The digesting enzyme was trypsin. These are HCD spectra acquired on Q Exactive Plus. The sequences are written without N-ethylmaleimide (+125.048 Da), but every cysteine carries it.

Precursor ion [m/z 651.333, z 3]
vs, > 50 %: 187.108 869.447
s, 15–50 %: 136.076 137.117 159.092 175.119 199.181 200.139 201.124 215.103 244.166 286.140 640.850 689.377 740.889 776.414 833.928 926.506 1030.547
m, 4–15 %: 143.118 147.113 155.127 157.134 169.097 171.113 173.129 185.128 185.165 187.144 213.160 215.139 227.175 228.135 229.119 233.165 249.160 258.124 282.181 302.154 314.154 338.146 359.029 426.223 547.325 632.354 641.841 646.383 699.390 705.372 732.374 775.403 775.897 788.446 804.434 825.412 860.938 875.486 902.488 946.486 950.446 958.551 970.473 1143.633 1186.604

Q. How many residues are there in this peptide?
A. 17 residues long.

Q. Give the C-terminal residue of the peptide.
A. R (arginine).

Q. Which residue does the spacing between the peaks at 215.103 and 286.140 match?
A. With a residue mass of 71.037, alanine (A) matches the gap of 71.037.

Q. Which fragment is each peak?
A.
mz,ion
143.118,int(VA-CO)
159.092,Imm-W
171.113,int(VA)
175.119,y1
187.108,a2
200.139,int(NL-CO)
215.103,b2
228.135,int(NL)
258.124,int(AW)
286.140,b3
338.146,int(AEH)
632.354,y5
640.850,y11^2
689.377,y6
705.372,y12^2
732.374,y13-NH3^2
740.889,y13^2
788.446,y7
825.412,y14-NH3^2
833.928,y14^2
860.938,y15-NH3^2
869.447,y15^2
902.488,y8
1030.547,y9
1143.633,y10

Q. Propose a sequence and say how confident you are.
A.
* DVAWAEHLQNVGNLMVR	high, 99%

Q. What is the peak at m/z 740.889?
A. The peak at m/z 740.889 comes from y13^2, that is, the last 13 residues (AEHLQNVGNLMVR), charge 2+.

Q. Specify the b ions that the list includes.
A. b2 and b3.

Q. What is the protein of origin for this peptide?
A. Protein arginine N-methyltransferase 5 (csul, Q9U6Y9), residues 91 to 107; the same sequence is also encoded elsewhere (other genes: 1).